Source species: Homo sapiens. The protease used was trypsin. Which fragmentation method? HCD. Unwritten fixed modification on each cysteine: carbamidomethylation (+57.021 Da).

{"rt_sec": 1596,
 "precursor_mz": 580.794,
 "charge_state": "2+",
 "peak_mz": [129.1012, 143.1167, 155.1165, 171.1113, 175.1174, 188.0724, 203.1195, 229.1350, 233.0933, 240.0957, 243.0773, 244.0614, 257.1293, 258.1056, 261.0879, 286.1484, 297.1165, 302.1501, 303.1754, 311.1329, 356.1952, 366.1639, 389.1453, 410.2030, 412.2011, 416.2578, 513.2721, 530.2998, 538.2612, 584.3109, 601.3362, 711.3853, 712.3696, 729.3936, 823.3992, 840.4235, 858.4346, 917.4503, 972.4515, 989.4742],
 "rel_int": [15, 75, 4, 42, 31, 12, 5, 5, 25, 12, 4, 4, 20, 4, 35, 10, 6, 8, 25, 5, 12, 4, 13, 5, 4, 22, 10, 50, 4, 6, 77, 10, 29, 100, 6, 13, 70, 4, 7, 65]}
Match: AVMEQANLQR isolated at M+1
Conf.: 0.90
Modifications: none; Calculated mass: 1158.5815 Da; Explained intensity: 85%; Bond coverage: 8 of 9; Taxon: Homo sapiens; Stretches of unproven order: A1-V2
Peak labels: 143.1167 = a2; 171.1113 = b2; 175.1174 = y1; 233.0933 = int. ME-CO; 240.0957 = int. EQ-H2O; 243.0773 = int. ME-H2O; 258.1056 = int. EQ; 261.0879 = int. ME; 286.1484 = y2-NH3; 302.1501 = b3; 303.1754 = y2; 389.1453 = int. MEQ; 416.2578 = y3; 513.2721 = y4-NH3; 530.2998 = y4; 584.3109 = y5-NH3; 601.3362 = y5; 712.3696 = y6-NH3; 729.3936 = y6; 840.4235 = y7-H2O; 858.4346 = y7; 972.4515 = y8-NH3; 989.4742 = y8